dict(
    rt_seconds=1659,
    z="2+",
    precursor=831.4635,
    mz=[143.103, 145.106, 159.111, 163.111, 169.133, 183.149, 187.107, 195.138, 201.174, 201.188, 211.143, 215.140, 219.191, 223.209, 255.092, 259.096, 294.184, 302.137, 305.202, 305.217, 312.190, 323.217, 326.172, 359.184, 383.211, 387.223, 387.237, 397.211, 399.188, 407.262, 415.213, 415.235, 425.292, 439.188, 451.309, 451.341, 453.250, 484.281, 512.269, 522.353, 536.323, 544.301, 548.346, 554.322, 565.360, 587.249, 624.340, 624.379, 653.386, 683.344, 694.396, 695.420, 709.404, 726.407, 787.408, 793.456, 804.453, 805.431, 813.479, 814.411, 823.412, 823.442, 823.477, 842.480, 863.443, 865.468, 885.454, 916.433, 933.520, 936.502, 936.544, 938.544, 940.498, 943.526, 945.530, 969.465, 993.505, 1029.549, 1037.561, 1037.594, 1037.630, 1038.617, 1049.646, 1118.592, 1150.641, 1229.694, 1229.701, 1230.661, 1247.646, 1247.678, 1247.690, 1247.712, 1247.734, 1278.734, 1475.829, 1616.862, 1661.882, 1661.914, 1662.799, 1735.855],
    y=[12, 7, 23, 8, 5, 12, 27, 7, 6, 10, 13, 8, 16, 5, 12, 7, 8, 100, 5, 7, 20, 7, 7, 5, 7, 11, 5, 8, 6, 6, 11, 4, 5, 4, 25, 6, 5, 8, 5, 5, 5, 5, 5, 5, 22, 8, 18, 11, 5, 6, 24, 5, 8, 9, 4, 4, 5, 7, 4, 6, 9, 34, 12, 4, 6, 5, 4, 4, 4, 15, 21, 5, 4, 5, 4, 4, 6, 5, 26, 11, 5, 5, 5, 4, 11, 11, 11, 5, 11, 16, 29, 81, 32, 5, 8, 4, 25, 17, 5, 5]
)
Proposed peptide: SVDLPLTLEENK[iTRAQ8plex] (0.99)
Mods: an iTRAQ 8-plex tag on K12 | Formula: C66[13C]7H124N17[15N]O25 | Calculated mass: 1660.9190 Da | Cleavages seen: 9 of 11 | Observed mass: 1660.912 Da | Order taken from the database: S1-V2, N11-K12
Fragment matches: 159.111 a2, 187.107 b2, 302.137 b3, 312.190 int(PLT), 326.172 int(DLP), 387.223 a4, 397.211 b4-H2O, 415.213 b4, 512.269 b5, 565.360 y2, 694.396 y3, 726.407 b7, 805.431 y4-H2O, 823.442 y4, 936.544 y5, 1037.594 y6, 1150.641 y7, 1229.701 y8-H2O, 1247.712 y8, 1475.829 y10, 1661.914 p

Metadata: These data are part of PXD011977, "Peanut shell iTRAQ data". Sampled organism(s): Arachis hypogaea. Proteins were cut into peptides with trypsin. Instrument for these spectra: TripleTOF 5600.